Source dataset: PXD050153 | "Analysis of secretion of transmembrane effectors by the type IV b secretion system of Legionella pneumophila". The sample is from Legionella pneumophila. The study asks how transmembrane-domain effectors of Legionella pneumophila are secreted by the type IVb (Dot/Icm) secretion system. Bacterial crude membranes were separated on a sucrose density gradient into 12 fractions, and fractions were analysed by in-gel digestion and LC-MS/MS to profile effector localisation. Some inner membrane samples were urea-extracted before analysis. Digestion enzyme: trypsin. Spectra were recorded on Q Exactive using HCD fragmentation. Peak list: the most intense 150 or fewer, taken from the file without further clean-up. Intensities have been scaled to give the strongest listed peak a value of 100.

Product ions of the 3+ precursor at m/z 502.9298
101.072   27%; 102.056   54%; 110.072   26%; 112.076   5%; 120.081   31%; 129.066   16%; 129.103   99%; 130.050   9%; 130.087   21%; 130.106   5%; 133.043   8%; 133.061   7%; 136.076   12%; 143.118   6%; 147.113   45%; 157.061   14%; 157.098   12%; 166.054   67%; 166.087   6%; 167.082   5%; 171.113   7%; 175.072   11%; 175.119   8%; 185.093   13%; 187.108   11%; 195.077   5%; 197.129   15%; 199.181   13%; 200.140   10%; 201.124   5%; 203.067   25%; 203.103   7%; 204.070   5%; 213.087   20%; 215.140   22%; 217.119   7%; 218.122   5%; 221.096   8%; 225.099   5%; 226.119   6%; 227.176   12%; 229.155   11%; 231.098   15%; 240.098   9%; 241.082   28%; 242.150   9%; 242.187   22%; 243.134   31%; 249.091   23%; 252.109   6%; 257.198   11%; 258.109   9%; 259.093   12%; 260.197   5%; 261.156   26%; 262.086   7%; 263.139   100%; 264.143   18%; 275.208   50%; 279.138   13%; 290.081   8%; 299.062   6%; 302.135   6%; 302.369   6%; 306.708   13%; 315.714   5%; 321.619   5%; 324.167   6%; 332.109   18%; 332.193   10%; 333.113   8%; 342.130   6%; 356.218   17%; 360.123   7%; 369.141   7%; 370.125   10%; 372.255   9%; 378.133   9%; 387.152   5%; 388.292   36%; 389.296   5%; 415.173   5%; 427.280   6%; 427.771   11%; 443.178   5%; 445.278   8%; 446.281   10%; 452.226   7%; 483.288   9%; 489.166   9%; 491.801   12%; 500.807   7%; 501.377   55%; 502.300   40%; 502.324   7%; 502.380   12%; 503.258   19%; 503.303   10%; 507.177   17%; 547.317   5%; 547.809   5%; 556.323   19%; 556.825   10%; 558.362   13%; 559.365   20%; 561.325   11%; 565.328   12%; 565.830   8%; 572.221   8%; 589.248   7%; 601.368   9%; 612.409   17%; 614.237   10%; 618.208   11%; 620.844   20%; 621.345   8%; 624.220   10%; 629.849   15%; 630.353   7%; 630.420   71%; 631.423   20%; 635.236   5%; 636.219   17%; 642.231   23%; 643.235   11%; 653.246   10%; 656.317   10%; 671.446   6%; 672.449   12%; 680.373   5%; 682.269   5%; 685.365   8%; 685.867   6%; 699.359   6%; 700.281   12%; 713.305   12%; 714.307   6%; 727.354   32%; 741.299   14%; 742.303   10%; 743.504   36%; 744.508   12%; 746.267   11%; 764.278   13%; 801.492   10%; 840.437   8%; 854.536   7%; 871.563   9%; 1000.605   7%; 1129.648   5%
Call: M(ox)TEEEQLEIIKK 99%
Mods: oxidation on M1
Molecular formula: C64H111N15O24S
Calculated mass: 1505.7647 Da
Matched intensity: 41%
Precursor neutral mass: 1505.768 Da
Cleavage: one end was not made by the enzyme
Residues whose order the peaks leave open: E8-I9
Ions assigned: immonium Q 101.072; immonium E 102.056; y1-H2O 129.103; y1-NH3 130.087; y1-H2O+i 130.106; y1 147.113; b2-CH4SO 185.093; a2 221.096; b2 249.091; y2-H2O 257.198; y2 275.208; y5-H2O^2 306.708; y5^2 315.714; int(LEI) 356.218; b3-H2O 360.123; int(EEQ-H2O) 369.141; y6^2 372.255; b3 378.133; int(EEQ) 387.152; y3 388.292; y3+i 389.296; y7-H2O^2 427.280; y7-NH3^2 427.771; b4-CH4SO 443.178; b4-H2O 489.166; y8-H2O^2 491.801; y8^2 500.807; b4 507.177; y9-H2O^2 556.323; y9-H2O^2+i 556.825; y9^2 565.328; y9^2+i 565.830; b5-CH4SO 572.221; y5-H2O 612.409; b5-H2O 618.208; y10-H2O^2 620.844; y10-H2O^2+i 621.345; y10^2 629.849; y10^2+i 630.353; y5 630.420; y5+i 631.423; b5 636.219; y11^2 680.373; b6-CH4SO 700.281; y6 743.504; y6+i 744.508; b6-H2O 746.267; b6 764.278; y7-NH3 854.536; y7 871.563; y8 1000.605; y9 1129.648